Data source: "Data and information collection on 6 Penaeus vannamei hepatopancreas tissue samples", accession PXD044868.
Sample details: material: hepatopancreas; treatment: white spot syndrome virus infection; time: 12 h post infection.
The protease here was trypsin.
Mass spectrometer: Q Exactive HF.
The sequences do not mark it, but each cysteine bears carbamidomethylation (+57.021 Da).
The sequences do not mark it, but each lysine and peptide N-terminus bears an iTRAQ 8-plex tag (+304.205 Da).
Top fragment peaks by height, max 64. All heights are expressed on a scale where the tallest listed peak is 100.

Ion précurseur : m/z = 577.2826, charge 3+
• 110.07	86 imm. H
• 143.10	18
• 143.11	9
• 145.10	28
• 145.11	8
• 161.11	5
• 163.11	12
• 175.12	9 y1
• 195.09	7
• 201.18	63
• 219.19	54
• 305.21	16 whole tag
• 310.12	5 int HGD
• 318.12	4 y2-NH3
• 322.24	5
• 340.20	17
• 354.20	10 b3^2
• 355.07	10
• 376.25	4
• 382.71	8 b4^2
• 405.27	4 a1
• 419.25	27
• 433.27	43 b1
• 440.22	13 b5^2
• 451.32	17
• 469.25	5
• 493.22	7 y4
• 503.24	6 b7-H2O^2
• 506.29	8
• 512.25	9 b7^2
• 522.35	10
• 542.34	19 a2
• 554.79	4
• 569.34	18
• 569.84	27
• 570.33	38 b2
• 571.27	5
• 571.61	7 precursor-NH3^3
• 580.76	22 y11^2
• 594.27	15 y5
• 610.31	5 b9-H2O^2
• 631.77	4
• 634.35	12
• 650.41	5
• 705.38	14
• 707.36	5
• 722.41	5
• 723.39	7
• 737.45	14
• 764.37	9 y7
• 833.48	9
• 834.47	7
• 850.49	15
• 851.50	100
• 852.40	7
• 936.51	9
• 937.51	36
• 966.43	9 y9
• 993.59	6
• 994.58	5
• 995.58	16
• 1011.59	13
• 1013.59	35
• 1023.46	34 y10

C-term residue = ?
Arginine (R)

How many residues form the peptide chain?
The peptide has 13 residues.

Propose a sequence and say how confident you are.
QHHGDSGLTASCR
Estimated probability: 0.99

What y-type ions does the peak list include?
y1, y4, y5, y7, y9, y10 and y11.

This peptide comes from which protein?
Probable oligoribonuclease (C7M84_020410, A0A3R7SHS1), residues 99 to 111.